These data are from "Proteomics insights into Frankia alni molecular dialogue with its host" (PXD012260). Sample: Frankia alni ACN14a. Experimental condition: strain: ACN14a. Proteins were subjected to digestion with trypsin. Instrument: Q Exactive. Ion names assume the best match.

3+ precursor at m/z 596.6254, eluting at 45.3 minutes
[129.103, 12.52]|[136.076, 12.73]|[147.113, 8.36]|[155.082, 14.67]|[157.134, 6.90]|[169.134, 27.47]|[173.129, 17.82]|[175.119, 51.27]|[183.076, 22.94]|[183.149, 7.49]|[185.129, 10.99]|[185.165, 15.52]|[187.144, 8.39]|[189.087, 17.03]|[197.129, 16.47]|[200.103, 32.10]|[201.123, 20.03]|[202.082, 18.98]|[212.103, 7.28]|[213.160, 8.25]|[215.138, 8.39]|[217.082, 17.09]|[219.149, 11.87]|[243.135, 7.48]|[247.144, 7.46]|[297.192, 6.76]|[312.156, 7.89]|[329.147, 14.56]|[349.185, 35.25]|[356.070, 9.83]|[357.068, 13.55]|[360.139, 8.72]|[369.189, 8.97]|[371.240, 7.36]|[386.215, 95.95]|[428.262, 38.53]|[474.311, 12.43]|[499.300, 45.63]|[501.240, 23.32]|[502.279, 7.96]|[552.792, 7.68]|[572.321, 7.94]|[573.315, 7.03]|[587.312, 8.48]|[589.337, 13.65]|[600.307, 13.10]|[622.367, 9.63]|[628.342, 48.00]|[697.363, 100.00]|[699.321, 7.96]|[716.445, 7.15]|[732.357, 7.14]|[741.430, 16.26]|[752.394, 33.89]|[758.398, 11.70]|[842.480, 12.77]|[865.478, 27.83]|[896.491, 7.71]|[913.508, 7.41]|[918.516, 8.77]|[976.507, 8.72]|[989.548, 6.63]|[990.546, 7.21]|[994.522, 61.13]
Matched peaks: [(175.119, "y1"), (371.240, "y3"), (428.262, "y4"), (499.300, "y5"), (628.342, "y6"), (741.430, "y7"), (842.480, "y8"), (913.508, "y9"), (217.082, "b2"), (896.491, "y9-NH3"), (189.087, "a2"), (360.139, "internal ETE")]
Call: SETEEVAEATLEAGPVR 0.99
Modified residues: none
Molecular formula: C74H122N20O31
Calculated mass: 1786.8585 Da
Cleavages seen: 9 of 16
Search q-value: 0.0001
Protein match: Sensory transduction protein RegX3 (phoB, Q0RS32)
Precursor neutral mass: 1786.854 Da
Residues the ladder does not order: S1-E2, T3-E8, P15-V16